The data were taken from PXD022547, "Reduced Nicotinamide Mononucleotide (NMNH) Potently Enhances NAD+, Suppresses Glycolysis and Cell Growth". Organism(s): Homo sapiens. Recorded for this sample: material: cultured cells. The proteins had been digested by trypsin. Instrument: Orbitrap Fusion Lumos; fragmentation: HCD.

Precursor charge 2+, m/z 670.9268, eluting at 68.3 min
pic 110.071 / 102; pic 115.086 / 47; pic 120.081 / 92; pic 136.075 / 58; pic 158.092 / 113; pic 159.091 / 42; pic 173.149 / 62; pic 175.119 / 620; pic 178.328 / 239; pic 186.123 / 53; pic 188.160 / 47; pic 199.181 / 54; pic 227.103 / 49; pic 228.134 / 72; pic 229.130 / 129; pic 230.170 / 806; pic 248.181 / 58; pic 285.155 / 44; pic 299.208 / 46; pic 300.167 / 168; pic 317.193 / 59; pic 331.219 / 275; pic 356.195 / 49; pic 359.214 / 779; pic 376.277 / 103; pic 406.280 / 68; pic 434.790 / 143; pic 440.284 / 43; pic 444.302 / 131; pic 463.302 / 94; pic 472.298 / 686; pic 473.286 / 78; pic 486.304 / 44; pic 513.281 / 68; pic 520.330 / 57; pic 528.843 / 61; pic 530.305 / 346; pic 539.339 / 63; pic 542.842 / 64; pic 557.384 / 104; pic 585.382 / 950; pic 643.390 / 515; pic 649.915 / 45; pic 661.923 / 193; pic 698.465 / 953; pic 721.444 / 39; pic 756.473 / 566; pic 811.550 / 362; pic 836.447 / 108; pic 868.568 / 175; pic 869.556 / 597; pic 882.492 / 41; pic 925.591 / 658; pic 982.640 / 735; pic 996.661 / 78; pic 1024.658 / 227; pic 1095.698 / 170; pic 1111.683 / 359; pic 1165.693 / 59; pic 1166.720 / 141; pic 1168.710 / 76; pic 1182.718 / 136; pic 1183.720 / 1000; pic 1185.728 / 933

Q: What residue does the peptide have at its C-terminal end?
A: Arginine, R.

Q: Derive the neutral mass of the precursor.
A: 1339.839 Da, calculated as (m/z − 1.00728) × 2.

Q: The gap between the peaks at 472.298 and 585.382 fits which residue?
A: The step is 113.084; leucine or isoleucine (L/I) has residue mass 113.084 and matches it.

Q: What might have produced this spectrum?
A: [TMT6plex]-ELLIIGGVAAR
Probability correct: 0.99
Alternative assignments: none

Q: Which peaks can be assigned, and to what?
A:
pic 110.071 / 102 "none"; pic 115.086 / 47 "none"; pic 120.081 / 92 "none"; pic 136.075 / 58 "none"; pic 158.092 / 113 "y1-NH3"; pic 159.091 / 42 "none"; pic 173.149 / 62 "none"; pic 175.119 / 620 "y1"; pic 178.328 / 239 "none"; pic 186.123 / 53 "none"; pic 188.160 / 47 "none"; pic 199.181 / 54 "none"; pic 227.103 / 49 "none"; pic 228.134 / 72 "int(IGG)"; pic 229.130 / 129 "y2-NH3"; pic 230.170 / 806 "intact tag"; pic 248.181 / 58 "none"; pic 285.155 / 44 "int(GGVA)"; pic 299.208 / 46 "none"; pic 300.167 / 168 "y3-NH3"; pic 317.193 / 59 "y3"; pic 331.219 / 275 "a1"; pic 356.195 / 49 "none"; pic 359.214 / 779 "b1"; pic 376.277 / 103 "none"; pic 406.280 / 68 "none"; pic 434.790 / 143 "none"; pic 440.284 / 43 "none"; pic 444.302 / 131 "a2"; pic 463.302 / 94 "none"; pic 472.298 / 686 "b2"; pic 473.286 / 78 "y5"; pic 486.304 / 44 "none"; pic 513.281 / 68 "y6-NH3"; pic 520.330 / 57 "none"; pic 528.843 / 61 "none"; pic 530.305 / 346 "y6"; pic 539.339 / 63 "none"; pic 542.842 / 64 "none"; pic 557.384 / 104 "a3"; pic 585.382 / 950 "b3"; pic 643.390 / 515 "y7"; pic 649.915 / 45 "none"; pic 661.923 / 193 "p-H2O^2"; pic 698.465 / 953 "b4"; pic 721.444 / 39 "none"; pic 756.473 / 566 "y8"; pic 811.550 / 362 "b5"; pic 836.447 / 108 "none"; pic 868.568 / 175 "b6"; pic 869.556 / 597 "y9"; pic 882.492 / 41 "none"; pic 925.591 / 658 "b7"; pic 982.640 / 735 "y10"; pic 996.661 / 78 "a8"; pic 1024.658 / 227 "b8"; pic 1095.698 / 170 "b9"; pic 1111.683 / 359 "none"; pic 1165.693 / 59 "none"; pic 1166.720 / 141 "none"; pic 1168.710 / 76 "none"; pic 1182.718 / 136 "none"; pic 1183.720 / 1000 "none"; pic 1185.728 / 933 "none"

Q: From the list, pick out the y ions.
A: y1, y3, y5, y6, y7, y8, y9 and y10.